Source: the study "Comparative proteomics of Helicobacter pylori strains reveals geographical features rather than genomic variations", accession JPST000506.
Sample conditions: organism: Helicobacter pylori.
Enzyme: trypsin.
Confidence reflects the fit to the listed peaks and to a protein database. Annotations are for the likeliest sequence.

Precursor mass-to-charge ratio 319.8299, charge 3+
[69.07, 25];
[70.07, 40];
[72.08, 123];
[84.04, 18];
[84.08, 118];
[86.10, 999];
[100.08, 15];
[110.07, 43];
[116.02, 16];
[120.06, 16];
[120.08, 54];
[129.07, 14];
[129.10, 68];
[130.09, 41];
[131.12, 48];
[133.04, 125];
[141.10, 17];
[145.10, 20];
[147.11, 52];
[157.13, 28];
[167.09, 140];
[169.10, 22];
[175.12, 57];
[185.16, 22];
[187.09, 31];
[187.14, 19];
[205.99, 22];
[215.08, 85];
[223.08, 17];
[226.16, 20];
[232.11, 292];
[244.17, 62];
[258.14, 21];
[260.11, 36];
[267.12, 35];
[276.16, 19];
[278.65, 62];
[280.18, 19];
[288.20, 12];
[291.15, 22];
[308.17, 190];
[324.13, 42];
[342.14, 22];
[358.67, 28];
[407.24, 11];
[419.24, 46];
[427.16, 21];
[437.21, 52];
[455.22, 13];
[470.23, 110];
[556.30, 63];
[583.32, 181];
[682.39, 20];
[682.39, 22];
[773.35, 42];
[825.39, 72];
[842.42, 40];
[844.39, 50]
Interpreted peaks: y1 +R (175.12) | y2 +I (288.20) | y3 +M (419.24) | y4 +H (556.30) | y4++ (278.65) | y5++ +C[Carbamidomethyl] (358.67) | y6 +G (773.35) | y7 +A (844.39) | a2 (157.13) | immonium L/I (86.10) | immonium H (110.07) | immonium C(cam) (133.04)
Peptide: IAGC[Carbamidomethyl]HMIR, 0.99
Modified residues: carbamidomethylation on C4; Molecular formula: C39H68N14O10S2; Monoisotopic mass: 956.4684 Da; Mass error: -0.6 ppm; Bond coverage: 7 of 7; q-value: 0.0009; Measured neutral mass: 956.468 Da